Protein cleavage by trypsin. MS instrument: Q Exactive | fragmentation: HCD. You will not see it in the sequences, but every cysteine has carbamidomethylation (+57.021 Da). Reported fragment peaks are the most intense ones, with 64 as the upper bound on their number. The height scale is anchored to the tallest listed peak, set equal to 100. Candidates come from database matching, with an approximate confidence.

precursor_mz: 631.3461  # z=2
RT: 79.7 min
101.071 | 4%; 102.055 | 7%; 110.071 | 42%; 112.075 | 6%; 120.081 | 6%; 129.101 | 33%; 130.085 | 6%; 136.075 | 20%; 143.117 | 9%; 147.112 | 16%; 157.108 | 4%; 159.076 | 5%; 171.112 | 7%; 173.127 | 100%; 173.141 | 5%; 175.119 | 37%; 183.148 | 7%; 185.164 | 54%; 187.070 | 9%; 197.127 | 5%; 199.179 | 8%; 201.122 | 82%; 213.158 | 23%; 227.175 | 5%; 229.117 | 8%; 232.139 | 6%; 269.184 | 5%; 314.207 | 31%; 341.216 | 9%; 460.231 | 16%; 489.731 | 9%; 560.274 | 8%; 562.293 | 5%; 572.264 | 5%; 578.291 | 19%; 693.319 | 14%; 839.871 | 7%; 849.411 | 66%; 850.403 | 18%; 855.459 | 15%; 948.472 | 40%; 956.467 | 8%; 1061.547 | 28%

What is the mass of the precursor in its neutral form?
1260.678 Da = 2 × (m/z − 1.00728).

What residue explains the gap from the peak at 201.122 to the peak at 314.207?
Gap 113.085: leucine or isoleucine (L/I), residue mass 113.084.

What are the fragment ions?
imm(Q)	101.07
y1-H2O	129.10
y1-NH3	130.09
y1	147.11
a2	173.13
int. LV-CO	185.16
int. IL-CO	199.18
b2	201.12
int. LV	213.16
int. IL	227.18
b3	314.21
y5-H2O	560.27
y5	578.29
y6	693.32
y7	849.41
y8	948.47
y9	1061.55

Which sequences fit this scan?
SILVK(fo)DTQAMK [90%]

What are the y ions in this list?
y1, y5, y6, y7, y8 and y9.

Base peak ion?
The annotation at m/z 173.127 is a2, which stands for the first 2 residues (SI), charge 1+, minus CO.

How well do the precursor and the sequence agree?
The calculated m/z comes out at 631.3447, for an error of +2.3 ppm.

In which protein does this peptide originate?
Pyruvate carboxylase, mitochondrial (Pc, Q05920), residues 1086 to 1096 (shared; other genes: 1).